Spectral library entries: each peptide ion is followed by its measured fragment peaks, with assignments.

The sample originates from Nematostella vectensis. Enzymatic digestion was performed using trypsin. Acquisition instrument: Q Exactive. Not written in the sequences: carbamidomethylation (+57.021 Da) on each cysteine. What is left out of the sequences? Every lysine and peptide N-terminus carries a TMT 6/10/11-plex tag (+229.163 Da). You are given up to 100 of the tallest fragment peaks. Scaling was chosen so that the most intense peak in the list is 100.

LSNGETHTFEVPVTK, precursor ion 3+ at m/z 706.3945
102.055 Th, 1.4 E immonium
110.071 Th, 56.8 H immonium
111.073 Th, 3.2 H immonium M+1
120.080 Th, 3.7 F immonium
136.075 Th, 1.4
140.047 Th, 1.6
167.092 Th, 1.2
169.133 Th, 7.0 int VP-CO
175.118 Th, 1.8
176.159 Th, 2.7
188.159 Th, 1.3
193.108 Th, 2.7
195.087 Th, 1.5
197.128 Th, 4.3 int VP
211.118 Th, 3.4 int TH-CO
221.103 Th, 2.3 int TH-H2O
221.128 Th, 4.3 int TF-CO
230.169 Th, 18.1 tag ion
239.113 Th, 7.5 int TH
248.180 Th, 1.3
249.122 Th, 4.4 int TF
277.117 Th, 2.1 int FE
298.175 Th, 1.5 int PVT
315.258 Th, 1.7 a1
320.194 Th, 1.5
322.150 Th, 1.5 int THT-H2O
340.159 Th, 1.4 int THT
343.253 Th, 4.2 b1
376.274 Th, 14.5 y1
378.164 Th, 3.4 int TFE
430.285 Th, 1.6 b2
433.296 Th, 1.4
477.322 Th, 28.4 y2
515.224 Th, 1.5 int HTFE
515.318 Th, 1.1
516.313 Th, 2.9
544.327 Th, 2.2 b3
576.389 Th, 8.6 y3
586.371 Th, 1.0
601.348 Th, 2.8 b4
616.270 Th, 1.2
655.431 Th, 3.8 y4-H2O
672.441 Th, 1.8
673.442 Th, 100.0 y4
702.396 Th, 4.1 a5
730.390 Th, 21.8 b5
772.509 Th, 10.6 y5
787.406 Th, 3.9
803.442 Th, 4.2 a6
813.428 Th, 7.7 b6-H2O
831.437 Th, 30.2 b6
883.540 Th, 1.4 y6-H2O
896.475 Th, 1.2
901.552 Th, 5.0 y6
922.490 Th, 3.4
940.502 Th, 14.4 a7
950.486 Th, 7.7 b7-H2O
968.496 Th, 24.3 b7
1007.506 Th, 2.0
1023.539 Th, 9.3
1033.521 Th, 1.8
1041.549 Th, 7.5 a8
1048.620 Th, 5.6 y7
1051.534 Th, 30.4 b8-H2O
1069.544 Th, 30.9 b8
1144.592 Th, 2.1
1149.669 Th, 2.7 y8
1170.606 Th, 9.5
1188.616 Th, 4.2 a9
1198.601 Th, 12.2 b9-H2O
1216.611 Th, 7.4 b9
1283.615 Th, 1.4
1299.648 Th, 3.6
1309.634 Th, 1.1
1317.659 Th, 5.2 a10
1327.643 Th, 12.8 b10-H2O
1345.654 Th, 27.6 b10
1398.713 Th, 1.5
1416.727 Th, 1.6 a11
1426.711 Th, 2.4 b11-H2O
1444.719 Th, 2.4 b11
Estimated probability: 0.99

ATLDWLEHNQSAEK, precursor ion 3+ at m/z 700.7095
102.055 Th, 5.3 E immonium
110.071 Th, 100.0 H immonium
120.081 Th, 2.2
132.076 Th, 2.6
136.075 Th, 2.0
140.046 Th, 2.1
155.093 Th, 1.5
158.135 Th, 1.5
159.091 Th, 17.9 W immonium
175.118 Th, 2.8
176.159 Th, 5.2
188.159 Th, 2.6
207.087 Th, 2.2
221.102 Th, 6.5
224.113 Th, 2.2 int HN-CO
226.082 Th, 2.4
229.166 Th, 3.2
230.169 Th, 31.3 tag ion
239.113 Th, 1.7 int EH-CO
243.108 Th, 3.6 int NQ
248.180 Th, 2.3
249.097 Th, 5.2 int EH-H2O
252.108 Th, 13.6 int HN
267.108 Th, 8.2 int EH
273.211 Th, 3.5 a1
295.103 Th, 1.4
301.206 Th, 6.3 b1
313.242 Th, 1.4
362.156 Th, 2.3
376.275 Th, 26.2 y1
380.166 Th, 2.8 int HNQ
402.254 Th, 6.4 b2
408.725 Th, 2.5
468.329 Th, 1.6
473.327 Th, 5.4
487.307 Th, 2.3 y2-H2O
487.344 Th, 1.8 a3
496.323 Th, 2.9
505.316 Th, 15.6 y2
512.771 Th, 2.1 y7-H2O++
515.337 Th, 7.1 b3
532.363 Th, 1.8
576.354 Th, 20.0 y3
577.784 Th, 1.7 y8-NH3++
629.361 Th, 3.9
630.364 Th, 72.7 b4
645.373 Th, 2.1 y4-H2O
662.382 Th, 1.6
663.385 Th, 36.9 y4
673.370 Th, 1.4
687.384 Th, 1.9
694.701 Th, 2.3 parent-H2O+++
727.365 Th, 1.6 y10-NH3++
772.472 Th, 1.6
773.431 Th, 4.6 y5-H2O
788.448 Th, 5.6 a5
791.443 Th, 18.3 y5
797.360 Th, 1.4
800.469 Th, 3.1
801.420 Th, 1.9
815.441 Th, 1.9
816.442 Th, 41.5 b5
870.449 Th, 4.8
887.477 Th, 2.1 y6-H2O
888.459 Th, 7.1 y6-NH3
901.531 Th, 4.5 a6
904.482 Th, 1.7
905.486 Th, 28.9 y6
916.452 Th, 4.1
928.529 Th, 1.5
929.525 Th, 27.7 b6
971.490 Th, 1.6
1007.509 Th, 2.3
1025.518 Th, 9.5 y7-NH3
1030.575 Th, 5.1 a7
1042.545 Th, 21.2 y7
1057.569 Th, 2.7
1058.568 Th, 46.5 b7
1136.550 Th, 3.7
1153.568 Th, 1.4 y8-H2O
1167.630 Th, 4.2 a8
1171.590 Th, 4.9 y8
1177.617 Th, 2.1 b8-H2O
1195.628 Th, 15.3 b8
1264.650 Th, 2.5
1281.678 Th, 3.6 a9
1291.657 Th, 1.8 b9-H2O
1309.670 Th, 10.8 b9
1326.696 Th, 4.1
1409.733 Th, 1.5 a10
1420.711 Th, 1.7 b10-NH3
1437.728 Th, 4.6 b10
1470.750 Th, 2.4 y10
1489.722 Th, 2.2
1506.749 Th, 2.3 b11-H2O
1524.758 Th, 2.0 b11
1924.966 Th, 2.3
1942.980 Th, 5.5
2065.066 Th, 2.8
2083.081 Th, 9.6
Estimated probability: 0.99